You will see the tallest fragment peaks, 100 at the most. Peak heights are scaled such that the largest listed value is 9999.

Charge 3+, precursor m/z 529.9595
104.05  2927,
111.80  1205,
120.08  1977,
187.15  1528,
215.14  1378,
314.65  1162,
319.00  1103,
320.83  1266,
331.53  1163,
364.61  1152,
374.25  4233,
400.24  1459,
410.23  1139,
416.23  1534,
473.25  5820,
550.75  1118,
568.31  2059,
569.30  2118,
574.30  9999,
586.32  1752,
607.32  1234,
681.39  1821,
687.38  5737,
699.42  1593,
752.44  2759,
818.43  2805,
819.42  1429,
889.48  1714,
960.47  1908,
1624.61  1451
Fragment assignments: 416.23 -> y4, 473.25 -> y5 +G, 574.30 -> y6 +T, 687.38 -> y7 +L, 818.43 -> y8 +M, 586.32 -> b6, 699.42 -> b7 +L, 568.31 -> b6-H2O, 569.30 -> b6-NH3, 681.39 -> b7-H2O, 752.44 -> b8-H2O, 187.15 -> internal TL-CO, 215.14 -> internal TL, 104.05 -> immonium M
Match: QTATLALAMLTGSGPR
Estimated probability: 0.90
Not ruled out: none
Elemental formula: C67H118N20O22S; Theoretical neutral mass: 1586.8450 Da; Error: +7.3 ppm; Intensity explained: 64%; Bonds covered: 7 of 15; Precursor neutral mass: 1586.857 Da; Residues the ladder does not order: Q1-A6, S13-R16

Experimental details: Conditions of this sample: material: cells; genotype: wild type; treatment: electron donor: methanol; dose: 20 mM; medium: sulfate basal medium with cobalt and vitamin B12; time: mid-exponential phase. Protease for the digest: trypsin. Fragmentation by HCD; spectra measured on Orbitrap Exploris 480.